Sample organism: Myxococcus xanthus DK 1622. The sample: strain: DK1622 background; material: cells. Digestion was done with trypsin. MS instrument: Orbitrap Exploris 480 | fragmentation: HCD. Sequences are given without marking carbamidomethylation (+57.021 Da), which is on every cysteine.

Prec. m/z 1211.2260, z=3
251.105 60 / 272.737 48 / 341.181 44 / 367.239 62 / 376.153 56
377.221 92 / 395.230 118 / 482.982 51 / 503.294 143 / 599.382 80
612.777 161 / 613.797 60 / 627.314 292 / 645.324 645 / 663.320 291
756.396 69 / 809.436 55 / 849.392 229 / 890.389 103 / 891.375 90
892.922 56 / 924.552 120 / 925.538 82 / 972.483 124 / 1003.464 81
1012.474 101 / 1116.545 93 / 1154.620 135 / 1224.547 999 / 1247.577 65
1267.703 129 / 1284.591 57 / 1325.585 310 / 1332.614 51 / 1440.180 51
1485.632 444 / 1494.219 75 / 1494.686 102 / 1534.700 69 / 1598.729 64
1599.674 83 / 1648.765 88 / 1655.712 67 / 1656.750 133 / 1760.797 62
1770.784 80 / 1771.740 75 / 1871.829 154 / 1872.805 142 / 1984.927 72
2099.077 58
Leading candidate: YSPPSIPMVSGMTGELITDGLCTPDYWCSQLR [very strong, 99%]
Elemental formula: C158H243N39O51S4
Calculated monoisotopic mass: 3630.6503 Da
Mass error: +1.6 ppm
Share of listed intensity explained: 67%
Cleavages seen: 18 of 31
Neutral mass: 3630.656 Da
What each peak is: 1224.547 -> y9, 645.324 -> b6, 1485.632 -> y11, 1325.585 -> y10, 627.314 -> b6-H2O, 663.320 -> y5, 849.392 -> y6, 612.777 -> y9++, 1871.829 -> y15, 503.294 -> y4, 972.483 -> b9, 395.230 -> internal-PPSI, 1012.474 -> y7, 1116.545 -> b11, 1770.784 -> y14, 1984.927 -> y16, 1534.700 -> b15, 1655.712 -> y13, 1247.577 -> b12, 1598.729 -> y12, 251.105 -> b2, 376.153 -> internal-PDY